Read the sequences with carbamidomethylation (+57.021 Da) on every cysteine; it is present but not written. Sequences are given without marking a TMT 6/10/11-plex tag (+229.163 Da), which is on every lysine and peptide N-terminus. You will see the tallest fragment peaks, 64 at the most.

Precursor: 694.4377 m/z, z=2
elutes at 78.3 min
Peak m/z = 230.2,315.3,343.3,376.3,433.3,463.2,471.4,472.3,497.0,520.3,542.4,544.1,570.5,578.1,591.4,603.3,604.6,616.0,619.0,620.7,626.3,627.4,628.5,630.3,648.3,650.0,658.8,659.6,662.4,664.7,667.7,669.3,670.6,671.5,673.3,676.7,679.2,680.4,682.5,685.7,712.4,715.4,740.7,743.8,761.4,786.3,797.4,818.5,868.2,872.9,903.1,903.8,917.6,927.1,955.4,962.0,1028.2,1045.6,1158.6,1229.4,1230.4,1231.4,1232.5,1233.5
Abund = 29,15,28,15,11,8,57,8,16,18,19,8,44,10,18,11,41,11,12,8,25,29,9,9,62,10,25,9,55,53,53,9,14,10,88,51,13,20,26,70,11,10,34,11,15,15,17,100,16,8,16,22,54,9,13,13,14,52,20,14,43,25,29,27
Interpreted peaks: [(315.3, "a1"), (343.3, "b1"), (376.3, "y1"), (433.3, "y2"), (471.4, "b2"), (472.3, "b2 isotope"), (520.3, "y3"), (542.4, "a3"), (570.5, "b3"), (591.4, "y4"), (627.4, "b4"), (628.5, "b4 isotope"), (648.3, "y5"), (685.7, "p-H2O++"), (740.7, "b5"), (761.4, "y6"), (818.5, "y7"), (917.6, "y8"), (1045.6, "y9")]
Sequences that fit:
- IQVGLGASGK, probability 0.99
Elemental formula: C56[13C]8H112N14[15N]2O17
Precursor mass error: +0.6 ppm
Intensity explained: 41%
Source protein: Cullin-7 (CUL7, Q14999)
Protein positions: 1340-1349
Taxon: Homo sapiens
Measured neutral mass: 1386.861 Da
Order not shown by the fragments: none

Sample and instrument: Sample from Homo sapiens. The sample: run type: fraction series; material: hiPSC-derived pancreatic endocrine cells and adult pancreatic islets (mixed in TMT pool); extract: basic pH reversed-phase peptide fraction. The digest was prepared with trypsin. Instrument used: Orbitrap Fusion. Fragmentation used: CID. Fragment masses are of low resolution, good to about 0.5 m/z.